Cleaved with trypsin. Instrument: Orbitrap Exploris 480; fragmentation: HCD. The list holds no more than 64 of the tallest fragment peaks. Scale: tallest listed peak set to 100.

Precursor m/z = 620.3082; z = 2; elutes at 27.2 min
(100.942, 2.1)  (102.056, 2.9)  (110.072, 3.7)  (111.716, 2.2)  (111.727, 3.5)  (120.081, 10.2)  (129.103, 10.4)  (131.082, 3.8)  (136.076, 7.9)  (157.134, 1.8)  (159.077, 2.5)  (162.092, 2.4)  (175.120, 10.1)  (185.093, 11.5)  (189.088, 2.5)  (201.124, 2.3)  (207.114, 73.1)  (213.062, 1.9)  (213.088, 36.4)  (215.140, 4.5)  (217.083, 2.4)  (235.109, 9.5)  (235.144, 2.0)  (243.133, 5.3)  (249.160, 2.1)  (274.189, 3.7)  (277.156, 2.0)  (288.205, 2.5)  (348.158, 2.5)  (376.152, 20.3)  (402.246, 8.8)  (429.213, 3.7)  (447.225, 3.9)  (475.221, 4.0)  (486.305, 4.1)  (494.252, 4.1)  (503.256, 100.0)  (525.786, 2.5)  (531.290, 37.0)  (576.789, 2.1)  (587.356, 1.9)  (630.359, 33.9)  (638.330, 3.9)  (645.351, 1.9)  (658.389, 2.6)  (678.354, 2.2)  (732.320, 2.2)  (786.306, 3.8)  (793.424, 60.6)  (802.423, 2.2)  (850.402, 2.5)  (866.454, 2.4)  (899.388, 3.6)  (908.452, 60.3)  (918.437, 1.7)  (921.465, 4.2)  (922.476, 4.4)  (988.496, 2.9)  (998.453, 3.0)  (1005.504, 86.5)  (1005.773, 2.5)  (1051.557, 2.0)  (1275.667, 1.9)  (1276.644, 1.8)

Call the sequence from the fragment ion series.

The uncharged mass of the precursor at m/z 620.3082 (2+) is 1238.602 Da.

Series: y; read from: C-terminus; start: water plus a proton (19.018):
y1 175.120: +156.102 = R
y2 274.189: +99.069 = V
y3 402.246: +128.057 = Q
y4 531.290: +129.044 = E
y5 630.359: +99.069 = V
y6 793.424: +163.065 = Y
y7 908.452: +115.028 = D
y8 1005.504: +97.052 = P
Remainder from the last y ion to MH+: 234.11 = a gap (could be A + Y, or F + S, or H + P, in either order)

That gives (234.11 Da)PDYVEQVR; these steps do not settle the rest.

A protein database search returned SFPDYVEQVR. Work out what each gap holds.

- SF: calculated 234.100, observed 234.11
Total: 1238.593 Da calculated, 1238.602 Da from the precursor.

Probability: 99%
Assigned peaks: {"175.120": "y1", "274.189": "y2", "402.246": "y3", "531.290": "y4", "630.359": "y5", "793.424": "y6", "908.452": "y7", "1005.504": "y8", "503.256": "y8 2+", "576.789": "y9 2+", "235.109": "b2", "494.252": "y8-H2O 2+", "207.114": "a2", "185.093": "internal-PD-CO", "213.088": "internal-PD", "376.152": "internal-PDY", "475.221": "internal-PDYV", "732.320": "internal-PDYVEQ", "102.056": "immonium E", "120.081": "immonium F", "136.076": "immonium Y"}